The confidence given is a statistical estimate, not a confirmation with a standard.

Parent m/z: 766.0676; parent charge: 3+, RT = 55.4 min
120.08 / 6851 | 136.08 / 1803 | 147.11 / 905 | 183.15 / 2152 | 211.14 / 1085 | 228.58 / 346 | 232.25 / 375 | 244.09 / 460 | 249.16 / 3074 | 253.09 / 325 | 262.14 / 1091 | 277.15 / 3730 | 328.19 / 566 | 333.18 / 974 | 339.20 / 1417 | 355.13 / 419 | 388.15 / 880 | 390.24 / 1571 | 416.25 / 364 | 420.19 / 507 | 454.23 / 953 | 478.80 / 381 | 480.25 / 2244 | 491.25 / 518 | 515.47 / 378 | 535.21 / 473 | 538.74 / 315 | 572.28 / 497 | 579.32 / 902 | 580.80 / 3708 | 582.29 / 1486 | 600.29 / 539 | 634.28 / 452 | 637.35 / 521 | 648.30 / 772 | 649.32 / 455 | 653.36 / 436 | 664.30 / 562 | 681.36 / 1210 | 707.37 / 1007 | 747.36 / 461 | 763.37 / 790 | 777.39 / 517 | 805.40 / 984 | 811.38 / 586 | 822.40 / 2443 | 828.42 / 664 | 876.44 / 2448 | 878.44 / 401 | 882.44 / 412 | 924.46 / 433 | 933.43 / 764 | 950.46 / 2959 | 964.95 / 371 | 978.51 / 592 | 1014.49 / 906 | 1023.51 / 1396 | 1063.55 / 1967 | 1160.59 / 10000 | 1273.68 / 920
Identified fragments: 147.11 [y1] | 262.14 [y2] | 333.18 [y3] | 480.25 [y4] | 579.32 [y5] | 707.37 [y6] | 822.40 [y7] | 950.46 [y8] | 1063.55 [y9] | 1160.59 [y10] | 580.80 [y10 2+] | 1273.68 [y11] | 637.35 [y11 2+] | 277.15 [b2] | 390.24 [b3] | 805.40 [b8] | 876.44 [b9] | 1023.51 [b10] | 933.43 [y8-NH3] | 572.28 [y10-NH3 2+] | 249.16 [a2] | 183.15 [int. LP-CO] | 211.14 [int. LP] | 244.09 [int. QD] | 328.19 [int. LVD] | 339.20 [int. PLQ] | 454.23 [int. PLQD] | 491.25 [int. YLVD] | 582.29 [int. PLQDQ] | 681.36 [int. PLQDQV] | 120.08 [F immonium] | 136.08 [Y immonium]
Ranking: {"IYLVDSGGAFLPLQDQVFADK": 0.99}
Chemical formula: C107H162N24O32
Precursor mass error: +1.0 ppm
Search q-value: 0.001
Measured neutral mass: 2295.181 Da
Cleavage: one end was not made by the enzyme
Order not fixed by the main ion series: I1-Y2, V4-G8

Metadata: The study covers Legionella pneumophila subsp. pneumophila and Legionella pneumophila subsp. pneumophila str. Philadelphia 1. StrepXT affinity purification, SDS-PAGE, gel band excision, digestion, LC-MS/MS on Orbitrap Exploris 240. Recorded for this sample: strain: Philadelphia 1 (ATCC 33152); extract: StrepXT affinity purification, SDS-PAGE gel band. Proteins were proteolysed with trypsin. Measurements were performed with Orbitrap Exploris 240 as the instrument.